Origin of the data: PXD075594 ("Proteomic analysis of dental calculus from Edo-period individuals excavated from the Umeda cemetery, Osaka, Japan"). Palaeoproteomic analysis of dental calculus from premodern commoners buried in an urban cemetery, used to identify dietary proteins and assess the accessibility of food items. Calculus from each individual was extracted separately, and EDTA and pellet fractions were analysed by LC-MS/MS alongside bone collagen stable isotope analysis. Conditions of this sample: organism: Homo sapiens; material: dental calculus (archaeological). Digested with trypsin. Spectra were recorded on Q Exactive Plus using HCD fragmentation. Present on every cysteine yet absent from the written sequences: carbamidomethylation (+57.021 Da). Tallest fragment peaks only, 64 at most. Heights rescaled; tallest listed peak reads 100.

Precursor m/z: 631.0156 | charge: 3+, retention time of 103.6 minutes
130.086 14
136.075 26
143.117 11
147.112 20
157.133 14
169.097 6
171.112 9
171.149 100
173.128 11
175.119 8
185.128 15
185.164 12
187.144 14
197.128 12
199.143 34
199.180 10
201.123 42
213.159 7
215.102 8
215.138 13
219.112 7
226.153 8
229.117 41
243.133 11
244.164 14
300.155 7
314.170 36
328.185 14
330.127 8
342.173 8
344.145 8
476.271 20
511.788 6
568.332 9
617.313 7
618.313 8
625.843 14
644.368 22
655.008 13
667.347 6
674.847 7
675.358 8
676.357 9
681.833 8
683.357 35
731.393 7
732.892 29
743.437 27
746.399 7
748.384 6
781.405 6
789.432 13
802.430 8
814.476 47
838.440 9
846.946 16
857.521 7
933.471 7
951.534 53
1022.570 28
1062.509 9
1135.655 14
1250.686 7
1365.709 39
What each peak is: y5+ at 644.368; y6+ +V at 743.437; y7+ +A at 814.476; y8+ +H at 951.534; y8++ at 476.271; y9+ +A at 1022.570; y9++ at 511.788; y10+ +L at 1135.655; y10++ at 568.332; y11+ +D at 1250.686; y11++ at 625.843; y12+ +D at 1365.709; y12++ at 683.357; y13++ +V at 732.892; y14++ +L at 789.432; y15++ +D at 846.946; b2+ +VV at 199.143; b3+ +D at 314.170; y2-H2O+ at 243.133; y12-NH3++ at 674.847; y15-NH3++ at 838.440; a2+ at 171.149; internal-AV-CO at 143.117; internal-LA-CO at 157.133; internal-AV at 171.112; internal-LA at 185.128; internal-LV-CO at 185.164; internal-DL-CO at 201.123; internal-LV at 213.159; internal-VD at 215.102; internal-DL at 229.117; internal-DLA at 300.155; internal-VDL at 328.185; internal-VDD at 330.127; internal-DDL at 344.145
Match: VVDLVDDLAHAVRVQEI (99%)
Calculated monoisotopic mass: 1890.0211 Da | Precursor error: +2.1 ppm | Precursor neutral mass: 1890.025 Da
Likely co-fragmented peptide: VNQIGSLTETLEAVEMAHRAGYK [z=4] - y1+ at 147.112; b3+ at 342.173; y6+ at 731.393; y7+ at 802.430; y8+ at 933.471; y9+ at 1062.509